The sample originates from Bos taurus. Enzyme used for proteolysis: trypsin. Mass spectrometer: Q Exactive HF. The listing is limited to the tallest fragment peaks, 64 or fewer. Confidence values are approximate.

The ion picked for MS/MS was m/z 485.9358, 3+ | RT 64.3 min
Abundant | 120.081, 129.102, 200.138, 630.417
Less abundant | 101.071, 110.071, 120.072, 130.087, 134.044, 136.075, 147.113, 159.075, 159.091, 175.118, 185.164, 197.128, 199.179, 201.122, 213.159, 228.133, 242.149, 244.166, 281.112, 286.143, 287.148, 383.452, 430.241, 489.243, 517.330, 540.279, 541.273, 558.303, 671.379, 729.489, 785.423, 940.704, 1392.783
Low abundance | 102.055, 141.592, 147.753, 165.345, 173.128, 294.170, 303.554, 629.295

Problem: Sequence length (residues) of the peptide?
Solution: Residue count: 13.

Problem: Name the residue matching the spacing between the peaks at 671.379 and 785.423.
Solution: The difference is 114.044, which corresponds to asparagine (N), residue mass 114.043.

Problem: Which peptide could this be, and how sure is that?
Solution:
  NLGTATLNIQWPK | 99%

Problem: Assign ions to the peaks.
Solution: y1 = 147.113, y2 = 244.166, y3 = 430.241, y4 = 558.303, b2 = 228.133, b7 = 671.379, b8 = 785.423, y1-H2O = 129.102, y1-NH3 = 130.087, y4-NH3 = 541.273, b6-H2O = 540.279, a2 = 200.138, Q immonium = 101.071, W immonium = 159.091

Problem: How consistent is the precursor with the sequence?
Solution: Theory gives m/z 485.9367; the error is then -1.8 ppm.